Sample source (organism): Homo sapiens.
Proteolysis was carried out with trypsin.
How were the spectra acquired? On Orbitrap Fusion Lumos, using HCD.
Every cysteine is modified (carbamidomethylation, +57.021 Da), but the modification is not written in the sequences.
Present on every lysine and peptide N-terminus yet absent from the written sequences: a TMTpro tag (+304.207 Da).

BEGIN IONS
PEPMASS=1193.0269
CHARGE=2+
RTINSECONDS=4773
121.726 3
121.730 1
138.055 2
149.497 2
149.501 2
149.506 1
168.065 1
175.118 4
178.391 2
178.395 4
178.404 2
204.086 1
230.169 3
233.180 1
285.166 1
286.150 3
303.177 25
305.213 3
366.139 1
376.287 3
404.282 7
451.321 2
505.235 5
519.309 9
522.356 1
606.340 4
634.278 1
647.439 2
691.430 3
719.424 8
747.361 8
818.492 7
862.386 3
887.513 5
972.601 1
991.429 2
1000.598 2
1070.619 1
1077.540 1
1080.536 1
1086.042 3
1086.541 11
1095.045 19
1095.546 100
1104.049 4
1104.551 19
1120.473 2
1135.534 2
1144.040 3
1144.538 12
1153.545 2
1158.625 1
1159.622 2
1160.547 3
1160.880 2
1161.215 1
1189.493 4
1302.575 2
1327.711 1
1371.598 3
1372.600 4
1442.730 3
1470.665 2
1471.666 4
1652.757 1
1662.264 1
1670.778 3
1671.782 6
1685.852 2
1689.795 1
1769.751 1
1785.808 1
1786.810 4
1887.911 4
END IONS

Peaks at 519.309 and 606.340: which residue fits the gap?
Difference 87.031, in line with serine (S) (residue mass 87.032).

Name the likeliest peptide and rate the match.
  VDSLVS[Phospho]LS[Phospho]EEDLESDQR [99%]

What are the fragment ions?
- y1, 175.118
- y2-H2O, 285.166
- y2-NH3, 286.150
- y2, 303.177
- tag ion, 305.213
- a1, 376.287
- b1, 404.282
- y4, 505.235
- b2, 519.309
- b3, 606.340
- y5, 634.278
- a4, 691.430
- b4, 719.424
- y6, 747.361
- b5, 818.492
- y7, 862.386
- b6-H3PO4, 887.513
- y8, 991.429
- b7-H3PO4, 1000.598
- y9, 1120.473
- precursor-H3PO4++, 1144.040
- y10-H3PO4, 1189.493
- y11-H3PO4, 1302.575

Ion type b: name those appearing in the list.
b1, b2, b3, b4 and b5.

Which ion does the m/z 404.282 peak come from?
The identity of the m/z 404.282 peak is b1: the first residue (V), charge 1+.

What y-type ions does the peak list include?
y1, y2, y4, y5, y6, y7, y8 and y9.

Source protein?
A-kinase anchor protein 13 (AKAP13, Q12802), residues 1640 to 1656.